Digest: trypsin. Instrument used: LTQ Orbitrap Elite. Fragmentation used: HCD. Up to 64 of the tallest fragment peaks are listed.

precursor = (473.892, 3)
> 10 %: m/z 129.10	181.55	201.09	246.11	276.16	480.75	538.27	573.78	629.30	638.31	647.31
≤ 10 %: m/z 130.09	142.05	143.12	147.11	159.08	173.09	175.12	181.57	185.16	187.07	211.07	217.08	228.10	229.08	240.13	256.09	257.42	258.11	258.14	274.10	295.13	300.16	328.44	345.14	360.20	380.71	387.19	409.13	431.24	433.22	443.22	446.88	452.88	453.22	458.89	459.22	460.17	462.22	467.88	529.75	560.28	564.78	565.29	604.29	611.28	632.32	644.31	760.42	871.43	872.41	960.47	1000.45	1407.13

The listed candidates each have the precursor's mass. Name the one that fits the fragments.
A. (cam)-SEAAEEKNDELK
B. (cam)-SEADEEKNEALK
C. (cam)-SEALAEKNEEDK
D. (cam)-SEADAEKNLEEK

Choose D, (cam)-SEADAEKNLEEK.

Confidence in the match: probable
Peaks accounted for: y1 147.11; y2 276.16; y5 632.32; y6 760.42; y6(2+) 380.71; y8(2+) 480.75; y9(2+) 538.27; y10(2+) 573.78; y11(2+) 638.31; b2 274.10; b3 345.14; b4 460.17; y1-18 129.10; y1-17 130.09; y2-18 258.14; y3-18 387.19; y9-17(2+) 529.75; y10-18(2+) 564.78; y11-18(2+) 629.30; b2-18 256.09; a2 246.11; precursor-18(3+) 467.88; internal AD-28 159.08; internal EA-28 173.09; internal AD 187.07; internal EA 201.09; internal ADA 258.11